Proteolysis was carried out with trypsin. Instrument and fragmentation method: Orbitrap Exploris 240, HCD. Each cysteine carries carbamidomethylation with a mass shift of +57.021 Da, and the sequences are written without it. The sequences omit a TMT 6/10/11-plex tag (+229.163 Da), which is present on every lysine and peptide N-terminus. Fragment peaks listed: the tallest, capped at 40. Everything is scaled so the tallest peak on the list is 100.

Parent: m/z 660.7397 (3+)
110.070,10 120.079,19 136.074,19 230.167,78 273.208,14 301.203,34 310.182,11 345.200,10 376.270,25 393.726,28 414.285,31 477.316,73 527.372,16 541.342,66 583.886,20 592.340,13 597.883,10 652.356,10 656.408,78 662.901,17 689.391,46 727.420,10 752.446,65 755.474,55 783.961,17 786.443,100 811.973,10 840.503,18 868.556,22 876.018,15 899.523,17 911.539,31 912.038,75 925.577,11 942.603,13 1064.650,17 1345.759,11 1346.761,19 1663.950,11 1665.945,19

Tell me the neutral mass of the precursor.
(m/z − 1.00728) × 3 = 1979.197 Da.

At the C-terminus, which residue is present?
Lysine (K)

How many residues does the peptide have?
14 residues.

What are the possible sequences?
ALLEVLGRLPPDTK
Certainty: firm, 99%

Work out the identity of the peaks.
230.167 → whole tag
273.208 → a1
301.203 → b1
345.200 → y4++
376.270 → y1
393.726 → y5++
414.285 → b2
477.316 → y2
527.372 → b3
541.342 → b8++
592.340 → y3
597.883 → b9++
656.408 → b4
662.901 → y10++
689.391 → y4
727.420 → y11++
752.446 → b12++
755.474 → b5
783.961 → y12++
786.443 → y5
840.503 → y13++
868.556 → b6
899.523 → y6
925.577 → b7
1064.650 → b8-NH3

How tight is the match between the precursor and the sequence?
The m/z calculates to 660.7468, so the error is -10.7 ppm.

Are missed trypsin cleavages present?
1, located after R8.

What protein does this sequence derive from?
Hydroxyacylglutathione hydrolase, mitochondrial (Hagh, Q99KB8), residues 204 to 217.